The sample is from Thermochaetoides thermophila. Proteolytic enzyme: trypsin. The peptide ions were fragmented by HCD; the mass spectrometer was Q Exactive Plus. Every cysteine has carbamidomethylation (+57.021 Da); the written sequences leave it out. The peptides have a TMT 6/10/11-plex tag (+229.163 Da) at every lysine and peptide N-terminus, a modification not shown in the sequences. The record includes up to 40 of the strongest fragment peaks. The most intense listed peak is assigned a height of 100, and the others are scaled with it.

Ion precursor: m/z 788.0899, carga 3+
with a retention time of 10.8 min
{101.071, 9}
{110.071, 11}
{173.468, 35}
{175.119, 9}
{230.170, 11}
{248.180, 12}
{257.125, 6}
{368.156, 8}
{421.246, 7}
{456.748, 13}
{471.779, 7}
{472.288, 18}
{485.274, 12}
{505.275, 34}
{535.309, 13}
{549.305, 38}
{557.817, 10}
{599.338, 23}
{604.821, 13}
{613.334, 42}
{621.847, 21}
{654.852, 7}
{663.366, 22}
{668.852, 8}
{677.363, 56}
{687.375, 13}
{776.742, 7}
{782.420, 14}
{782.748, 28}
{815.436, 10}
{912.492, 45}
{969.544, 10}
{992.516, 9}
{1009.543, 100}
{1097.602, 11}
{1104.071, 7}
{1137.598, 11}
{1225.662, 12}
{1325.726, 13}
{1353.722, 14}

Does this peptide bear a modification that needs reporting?
Modifications to report: none.

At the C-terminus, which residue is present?
R = arginine.

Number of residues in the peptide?
The peptide is 18 residues long.

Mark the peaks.
y(1) +R (175.119), y(4) +PLS (472.288), y(6) +SQ (687.375), y(7) +Q (815.436), y(8) +P (912.492), y(8) 2+ (456.748), y(9) +P (1009.543), y(9) 2+ (505.275), y(10) +Q (1137.598), b(5) 2+ (421.246), b(6) +Q (969.544), b(6) 2+ (485.274), b(7) +Q (1097.602), b(7) 2+ (549.305), b(8) +Q (1225.662), b(8) 2+ (613.334), b(9) +Q (1353.722), b(9) 2+ (677.363), y(9)-NH3 (992.516), b(8)-NH3 2+ (604.821), b(9)-NH3 2+ (668.852), a(9) (1325.726), precursor-NH3 3+ (782.420), int. QQ (257.125), immonium Q (101.071), tag ion (230.170), precursor-NH3 3+ iso1 (782.748)

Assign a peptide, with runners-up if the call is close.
{"RAQQQQQQQPPQSQPLSR": "99%"}

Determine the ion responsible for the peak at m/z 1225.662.
The ion at m/z 1225.662 is b(8), corresponding to the first 8 residues (RAQQQQQQ), charge 1+.